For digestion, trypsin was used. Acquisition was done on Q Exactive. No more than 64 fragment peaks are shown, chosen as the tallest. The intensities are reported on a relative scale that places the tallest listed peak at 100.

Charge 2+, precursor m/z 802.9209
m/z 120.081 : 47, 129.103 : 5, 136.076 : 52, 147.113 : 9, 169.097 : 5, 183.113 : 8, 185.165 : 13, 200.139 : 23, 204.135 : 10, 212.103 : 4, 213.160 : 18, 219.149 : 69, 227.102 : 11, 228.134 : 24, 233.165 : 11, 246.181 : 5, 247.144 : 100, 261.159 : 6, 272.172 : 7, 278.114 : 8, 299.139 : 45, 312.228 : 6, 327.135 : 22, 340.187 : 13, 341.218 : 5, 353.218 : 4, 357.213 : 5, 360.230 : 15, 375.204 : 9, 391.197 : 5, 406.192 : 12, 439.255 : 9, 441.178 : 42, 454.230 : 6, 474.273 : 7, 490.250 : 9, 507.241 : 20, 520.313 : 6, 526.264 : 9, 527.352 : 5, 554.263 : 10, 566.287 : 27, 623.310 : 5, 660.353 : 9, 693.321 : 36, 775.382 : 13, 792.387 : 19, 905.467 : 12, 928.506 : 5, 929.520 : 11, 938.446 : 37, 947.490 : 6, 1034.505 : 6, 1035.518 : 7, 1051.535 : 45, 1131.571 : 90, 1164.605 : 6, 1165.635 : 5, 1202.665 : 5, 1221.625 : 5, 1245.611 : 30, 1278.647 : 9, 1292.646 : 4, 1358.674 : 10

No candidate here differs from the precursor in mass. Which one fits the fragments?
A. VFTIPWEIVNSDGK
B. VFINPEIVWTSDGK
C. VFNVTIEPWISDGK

Candidate B.

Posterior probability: 0.99
Peak assignments: 120.081: imm. F; 129.103: y1-H2O; 147.113: y1; 185.165: int. IV-CO; 200.139: int. IN-CO; 204.135: y2; 212.103: int. NP; 213.160: int. IV; 219.149: a2; 227.102: int. PE; 228.134: int. IN; 233.165: int. FI-CO; 247.144: b2; 261.159: int. FI; 340.187: int. PEI; 360.230: b3; 375.204: int. FIN; 406.192: y4; 439.255: int. PEIV; 454.230: int. INPE; 474.273: b4; 507.241: y5; 566.287: y10++; 623.310: y11++; 693.321: y6; 792.387: y7; 905.467: y8; 1034.505: y9; 1131.571: y10; 1245.611: y11